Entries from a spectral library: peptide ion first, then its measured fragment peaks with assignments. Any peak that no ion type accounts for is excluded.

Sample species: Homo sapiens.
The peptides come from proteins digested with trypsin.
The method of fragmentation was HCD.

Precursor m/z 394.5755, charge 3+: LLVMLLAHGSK
	(104.054,18) <imm(M)>
	(110.072,23) <imm(H)>
	(129.103,13) <y1-H2O>
	(147.113,6) <y1>
	(199.181,99) <a2>
	(227.176,37) <b2>
	(234.145,7) <y2>
	(291.167,20) <y3>
	(322.188,9) <internal LAH>
	(344.202,10) <internal LVM>
	(363.219,8) <y7^2>
	(410.215,8) <y4-H2O>
	(428.226,41) <y4>
	(428.740,14) <y8^2>
	(435.272,5) <internal LLAH>
	(499.264,46) <y5>
	(594.338,8) <y6-H2O>
	(612.348,76) <y6>
	(707.422,13) <y7-H2O>
	(725.432,100) <y7>
	(838.461,5) <y8-H2O>
	(856.473,56) <y8>
Estimated confidence: 99%